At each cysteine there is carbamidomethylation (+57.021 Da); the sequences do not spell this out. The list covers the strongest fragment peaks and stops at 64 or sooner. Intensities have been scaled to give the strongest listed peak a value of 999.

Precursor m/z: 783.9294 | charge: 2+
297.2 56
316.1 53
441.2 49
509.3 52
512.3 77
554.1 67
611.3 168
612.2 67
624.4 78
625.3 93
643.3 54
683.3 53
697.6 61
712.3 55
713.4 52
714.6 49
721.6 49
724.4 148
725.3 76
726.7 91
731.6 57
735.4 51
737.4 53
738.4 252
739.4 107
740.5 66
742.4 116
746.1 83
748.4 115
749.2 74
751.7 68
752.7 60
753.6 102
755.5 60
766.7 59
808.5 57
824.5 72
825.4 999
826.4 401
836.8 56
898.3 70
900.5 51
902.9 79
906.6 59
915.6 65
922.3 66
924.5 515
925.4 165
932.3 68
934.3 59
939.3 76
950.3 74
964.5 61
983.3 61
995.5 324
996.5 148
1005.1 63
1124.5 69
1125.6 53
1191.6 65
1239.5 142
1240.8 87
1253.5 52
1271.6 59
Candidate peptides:
- LTIDEAVSNDLVAAK(+8.01) - confident
Modifications: a heavy SILAC label on K15; Theoretical neutral mass: 1565.8392 Da; Share of listed intensity explained: 57%; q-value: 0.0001; Protein: Microtubule-actin cross-linking factor 1, isoforms 1/2/3/4/5 (MACF1, Q9UPN3); Taxon: Homo sapiens
Peak annotations:
- 297.2: y3+
- 509.3: y5+
- 611.3: y12-H2O++
- 624.4: y6+
- 625.3: b6-H2O+
- 643.3: b6+
- 724.4: b7-H2O+
- 725.3: b7-H2O+ iso1
- 738.4: y7+
- 739.4: y7+ iso1
- 742.4: b7+
- 825.4: y8+
- 826.4: y8+ iso1
- 924.5: y9+
- 995.5: y10+
- 996.5: y10+ iso1
- 1124.5: y11+
- 1125.6: y11+ iso1
- 1239.5: y12+
- 1253.5: b12-NH3+

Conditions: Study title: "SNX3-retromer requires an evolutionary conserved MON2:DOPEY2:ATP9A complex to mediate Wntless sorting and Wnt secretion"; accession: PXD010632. Species sampled: Homo sapiens. Experimental condition: strain: RPE-1; material: cell lysate; extract: GFP nanotrap immunoprecipitation; silac channels: GFP (light), GFP-SNX3 (medium), GFP-SNX12 (heavy). Digestion protease: trypsin. Spectra were acquired by CID fragmentation; the instrument was LTQ Orbitrap Velos. Low-resolution MS/MS; allow 0.5 m/z on fragment masses.